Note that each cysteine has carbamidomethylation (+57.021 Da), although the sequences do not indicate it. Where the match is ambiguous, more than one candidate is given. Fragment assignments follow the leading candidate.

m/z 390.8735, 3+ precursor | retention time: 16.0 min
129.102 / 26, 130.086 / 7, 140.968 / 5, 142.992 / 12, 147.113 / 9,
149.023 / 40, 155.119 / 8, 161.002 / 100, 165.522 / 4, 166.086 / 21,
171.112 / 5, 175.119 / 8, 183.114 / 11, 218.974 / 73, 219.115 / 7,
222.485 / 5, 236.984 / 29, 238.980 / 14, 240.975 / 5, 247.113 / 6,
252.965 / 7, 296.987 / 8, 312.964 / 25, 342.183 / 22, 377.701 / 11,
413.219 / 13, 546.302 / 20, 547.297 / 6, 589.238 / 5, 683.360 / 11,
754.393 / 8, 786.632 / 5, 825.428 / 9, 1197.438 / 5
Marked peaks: 175.12 is y_1 +R, 546.30 is y_5, 683.36 is y_6 +H, 342.18 is y_6^2, 754.39 is y_7 +A, 377.70 is y_7^2, 825.43 is y_8 +A, 413.22 is y_8^2, 247.11 is b_2 +VM[Oxidation], 183.11 is b_2-64, 219.12 is a_2
Best match: VM[Oxidation]VAAHGNSLR
Confidence in the match: confident, 99%
Calculated mass: 1169.5975 Da
Error: +1.0 ppm
Intensity explained: 23%
Bonds covered: 6 of 10
Neutral mass: 1169.599 Da
Order taken from the database: V1-M2, G7-L10

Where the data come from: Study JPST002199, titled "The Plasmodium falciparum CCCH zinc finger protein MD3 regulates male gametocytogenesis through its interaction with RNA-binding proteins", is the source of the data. The sample: organism: Plasmodium falciparum. The proteins underwent trypsin digestion. Spectra were acquired by HCD fragmentation.